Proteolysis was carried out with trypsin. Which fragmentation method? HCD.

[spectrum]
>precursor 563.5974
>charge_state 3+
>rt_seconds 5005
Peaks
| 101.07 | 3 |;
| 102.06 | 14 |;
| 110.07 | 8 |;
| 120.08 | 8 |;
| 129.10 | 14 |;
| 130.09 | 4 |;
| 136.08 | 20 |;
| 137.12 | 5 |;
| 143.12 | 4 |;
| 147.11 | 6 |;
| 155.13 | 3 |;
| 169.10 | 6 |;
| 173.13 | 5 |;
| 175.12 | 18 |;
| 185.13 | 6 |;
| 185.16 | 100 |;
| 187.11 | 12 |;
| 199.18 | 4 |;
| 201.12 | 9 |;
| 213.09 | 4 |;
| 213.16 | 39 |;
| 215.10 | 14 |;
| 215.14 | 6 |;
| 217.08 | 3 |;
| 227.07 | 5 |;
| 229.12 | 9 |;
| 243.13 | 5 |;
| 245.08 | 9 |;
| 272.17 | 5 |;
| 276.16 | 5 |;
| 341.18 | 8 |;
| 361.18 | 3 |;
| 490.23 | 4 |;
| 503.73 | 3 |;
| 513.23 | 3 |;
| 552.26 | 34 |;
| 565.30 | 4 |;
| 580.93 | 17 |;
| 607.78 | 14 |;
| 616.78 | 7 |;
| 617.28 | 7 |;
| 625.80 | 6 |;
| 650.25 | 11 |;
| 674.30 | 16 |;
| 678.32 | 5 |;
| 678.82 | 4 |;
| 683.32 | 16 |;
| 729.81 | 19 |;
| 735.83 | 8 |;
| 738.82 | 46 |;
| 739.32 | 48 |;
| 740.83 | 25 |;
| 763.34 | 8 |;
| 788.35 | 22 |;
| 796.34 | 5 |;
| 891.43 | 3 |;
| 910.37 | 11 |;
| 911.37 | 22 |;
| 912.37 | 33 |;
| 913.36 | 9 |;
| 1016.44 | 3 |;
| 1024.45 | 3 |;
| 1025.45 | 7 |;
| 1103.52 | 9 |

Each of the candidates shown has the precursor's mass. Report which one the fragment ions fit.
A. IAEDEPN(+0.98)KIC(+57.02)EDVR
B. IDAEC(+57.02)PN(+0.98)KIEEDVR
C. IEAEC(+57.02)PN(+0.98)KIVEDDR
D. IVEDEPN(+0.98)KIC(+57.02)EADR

D, that is, IVEDEPN(+0.98)KIC(+57.02)EADR.

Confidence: almost certain
Labelled peaks: 102.06 imm. E | 175.12 y_1 | 185.16 a_2 | 201.12 int(VE-CO) | 213.09 int(PN(+0.98)) | 213.16 b_2 | 217.08 int(ED-CO) | 227.07 int(ED-H2O) | 229.12 int(VE) | 245.08 int(ED) | 341.18 int(PN(+0.98)K) | 361.18 y_3 | 490.23 y_4 | 503.73 y_8++ | 552.26 y_9++ | 607.78 y_10-H2O++ | 616.78 y_10++ | 617.28 y_10++ isotope | 650.25 y_5 | 674.30 y_11++ | 683.32 b_6 | 729.81 y_12-H2O++ | 738.82 y_12++ | 739.32 y_12++ isotope | 763.34 y_6 | 788.35 y_13++ | 891.43 y_7 | 1103.52 y_9